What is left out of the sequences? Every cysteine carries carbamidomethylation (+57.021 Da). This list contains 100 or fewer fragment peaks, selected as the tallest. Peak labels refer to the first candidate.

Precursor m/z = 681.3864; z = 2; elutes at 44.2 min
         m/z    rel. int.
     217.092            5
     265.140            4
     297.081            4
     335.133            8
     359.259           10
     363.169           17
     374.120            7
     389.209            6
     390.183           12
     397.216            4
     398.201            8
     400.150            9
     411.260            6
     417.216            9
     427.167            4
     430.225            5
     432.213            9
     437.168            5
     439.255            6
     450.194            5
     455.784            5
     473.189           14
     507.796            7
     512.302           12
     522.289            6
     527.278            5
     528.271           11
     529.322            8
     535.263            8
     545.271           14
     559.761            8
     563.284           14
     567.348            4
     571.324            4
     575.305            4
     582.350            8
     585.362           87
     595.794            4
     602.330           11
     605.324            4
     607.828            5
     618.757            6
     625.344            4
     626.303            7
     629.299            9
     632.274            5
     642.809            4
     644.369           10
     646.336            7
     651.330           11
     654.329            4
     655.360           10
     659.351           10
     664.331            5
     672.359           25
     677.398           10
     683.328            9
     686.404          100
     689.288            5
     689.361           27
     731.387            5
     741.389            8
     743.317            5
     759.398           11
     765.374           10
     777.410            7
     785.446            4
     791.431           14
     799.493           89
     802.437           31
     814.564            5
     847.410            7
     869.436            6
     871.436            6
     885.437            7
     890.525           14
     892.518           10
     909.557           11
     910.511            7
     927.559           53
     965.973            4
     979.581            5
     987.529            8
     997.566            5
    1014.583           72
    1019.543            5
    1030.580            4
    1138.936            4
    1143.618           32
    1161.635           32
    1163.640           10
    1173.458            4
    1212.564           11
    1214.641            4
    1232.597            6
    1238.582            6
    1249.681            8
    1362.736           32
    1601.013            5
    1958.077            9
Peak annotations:
y3 +VIK: 359.26
y5 +PE: 585.36
y6 +T: 686.40
y7 +L: 799.49
y8 +Q: 927.56
y9 +S: 1014.58
y9++: 507.80
y10 +F: 1161.64
b5: 563.28
b7 +LT: 777.41
y5-H2O: 567.35
y8-H2O: 909.56
y8-NH3: 910.51
y9-NH3: 997.57
y10-H2O: 1143.62
b4-H2O: 417.22
b5-H2O: 545.27
b6-NH3: 659.35
b7-H2O: 759.40
FSQ internal: 363.17
PEVI internal: 439.26
Proposed peptides:
- ISFSQLTPEVIK, probability 99%
Matched intensity: 48%
Backbone bonds with an ion: 7 of 11
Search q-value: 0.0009
Neutral mass: 1360.758 Da

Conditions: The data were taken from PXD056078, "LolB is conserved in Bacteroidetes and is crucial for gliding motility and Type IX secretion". organism=Flavobacterium johnsoniae. The protein sample was treated with trypsin for digestion. Measurements were performed with timsTOF Pro as the instrument.